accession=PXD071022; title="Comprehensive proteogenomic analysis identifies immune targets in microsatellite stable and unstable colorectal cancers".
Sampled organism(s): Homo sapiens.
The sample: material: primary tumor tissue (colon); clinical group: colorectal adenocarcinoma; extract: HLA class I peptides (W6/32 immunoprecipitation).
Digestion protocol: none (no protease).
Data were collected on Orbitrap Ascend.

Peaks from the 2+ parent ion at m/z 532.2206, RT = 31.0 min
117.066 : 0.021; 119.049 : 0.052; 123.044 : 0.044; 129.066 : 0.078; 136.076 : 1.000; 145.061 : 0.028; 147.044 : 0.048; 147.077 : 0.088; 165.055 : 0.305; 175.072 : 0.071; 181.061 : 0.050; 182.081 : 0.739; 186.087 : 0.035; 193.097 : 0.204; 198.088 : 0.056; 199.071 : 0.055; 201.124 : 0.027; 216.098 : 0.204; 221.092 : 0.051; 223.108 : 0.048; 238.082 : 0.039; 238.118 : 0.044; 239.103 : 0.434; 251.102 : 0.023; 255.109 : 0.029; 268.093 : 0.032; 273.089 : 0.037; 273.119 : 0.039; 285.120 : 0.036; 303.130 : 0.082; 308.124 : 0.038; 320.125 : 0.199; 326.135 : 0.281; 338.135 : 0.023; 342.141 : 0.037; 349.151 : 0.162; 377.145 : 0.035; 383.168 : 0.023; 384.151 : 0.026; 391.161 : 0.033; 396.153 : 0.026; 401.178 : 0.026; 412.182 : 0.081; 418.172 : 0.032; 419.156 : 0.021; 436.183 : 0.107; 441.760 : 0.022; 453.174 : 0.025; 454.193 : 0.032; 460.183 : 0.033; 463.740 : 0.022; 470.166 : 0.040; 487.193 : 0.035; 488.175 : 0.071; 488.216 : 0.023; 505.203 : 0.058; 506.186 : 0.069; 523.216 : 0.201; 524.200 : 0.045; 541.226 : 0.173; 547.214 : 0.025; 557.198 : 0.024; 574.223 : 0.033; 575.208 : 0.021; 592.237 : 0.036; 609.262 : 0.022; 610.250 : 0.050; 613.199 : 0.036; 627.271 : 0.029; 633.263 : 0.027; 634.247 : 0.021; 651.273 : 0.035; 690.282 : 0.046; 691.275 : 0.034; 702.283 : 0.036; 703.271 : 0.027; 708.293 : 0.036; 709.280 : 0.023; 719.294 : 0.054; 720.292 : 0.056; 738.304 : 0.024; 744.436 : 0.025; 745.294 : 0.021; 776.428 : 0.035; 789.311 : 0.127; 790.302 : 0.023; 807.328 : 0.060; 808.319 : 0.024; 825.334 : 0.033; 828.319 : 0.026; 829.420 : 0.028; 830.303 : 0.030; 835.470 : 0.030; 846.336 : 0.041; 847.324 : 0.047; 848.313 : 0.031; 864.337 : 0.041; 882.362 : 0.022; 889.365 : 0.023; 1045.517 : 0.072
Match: SSYGQSQSGY (prob. 98%)
Modifications: none
Elemental formula: C44H62N12O19
Monoisotopic mass: 1062.4254 Da
Precursor error: +1.2 ppm
Intensity explained: 65%
Bonds covered: 7 of 9
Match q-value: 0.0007
Organism: Homo sapiens
Precursor neutral mass: 1062.427 Da
Order taken from the database: G4-Q5
Assignments: 117.066 [int(SG-CO)]; 136.076 [imm(Y)]; 145.061 [int(SG)]; 147.077 [a2]; 175.072 [b2]; 182.081 [y1]; 186.087 [int(GQ)]; 198.088 [int(QS-H2O)]; 216.098 [int(QS)]; 221.092 [y2-H2O]; 223.108 [int(SY-CO)]; 239.103 [y2]; 251.102 [int(SY)]; 255.109 [int(GQS-H2O)]; 273.119 [int(GQS)]; 285.120 [int(SQS-H2O)]; 303.130 [int(SQS)]; 308.124 [y3-H2O]; 320.125 [b3-H2O]; 326.135 [y3]; 338.135 [b3]; 349.151 [int(YGQ)]; 377.145 [b4-H2O]; 401.178 [int(GQSQ)]; 436.183 [y4-H2O]; 454.193 [y4]; 505.203 [b5-H2O]; 506.186 [b5-NH3]; 523.216 [b5]; 524.200 [y5-NH3]; 541.226 [y5]; 592.237 [b6-H2O]; 610.250 [b6]; 651.273 [y6-H2O]; 708.293 [y7-H2O]; 709.280 [y7-NH3]; 720.292 [b7-H2O]; 738.304 [b7]; 807.328 [b8-H2O]; 808.319 [b8-NH3]; 825.334 [b8]; 882.362 [b9]; 889.365 [y8]